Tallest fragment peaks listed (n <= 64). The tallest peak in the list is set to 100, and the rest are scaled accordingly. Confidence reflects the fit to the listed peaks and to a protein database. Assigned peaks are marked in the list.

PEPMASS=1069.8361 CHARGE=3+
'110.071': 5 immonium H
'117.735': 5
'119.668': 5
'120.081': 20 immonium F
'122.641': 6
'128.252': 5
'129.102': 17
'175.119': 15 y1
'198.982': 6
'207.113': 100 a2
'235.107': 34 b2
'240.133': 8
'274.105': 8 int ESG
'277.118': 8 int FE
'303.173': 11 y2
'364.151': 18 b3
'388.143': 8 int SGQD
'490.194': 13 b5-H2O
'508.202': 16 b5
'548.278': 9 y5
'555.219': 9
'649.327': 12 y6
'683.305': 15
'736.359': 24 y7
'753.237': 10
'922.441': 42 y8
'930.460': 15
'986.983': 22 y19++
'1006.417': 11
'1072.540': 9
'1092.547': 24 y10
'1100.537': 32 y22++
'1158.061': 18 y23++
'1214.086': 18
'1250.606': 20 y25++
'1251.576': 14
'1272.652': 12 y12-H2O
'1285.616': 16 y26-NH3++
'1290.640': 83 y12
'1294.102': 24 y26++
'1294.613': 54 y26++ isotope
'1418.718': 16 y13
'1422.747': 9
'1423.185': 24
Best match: SFESGISGQDGGIGGHSSEKPTGLWSTASSQR (prob. 0.99)
Modified residues: none; Chemical formula: C134H207N41O51; Monoisotopic mass: 3206.4865 Da; Mass error: +0.0 ppm; Share of listed intensity explained: 78%; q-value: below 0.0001; Protein match: LIM domain-containing protein 1 (Limd1, Q9QXD8); Residues: 235-266; Organism: Mus musculus; Residues the ladder does not order: S1-F2, S4-G5, G8-Q9, G11-I13, G14-E19, P21-T22, G23-L24, A28-S30

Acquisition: The sample analysed here came from Mus musculus. Enzyme used for proteolysis: trypsin. Instrument: Orbitrap Eclipse; fragmentation: HCD.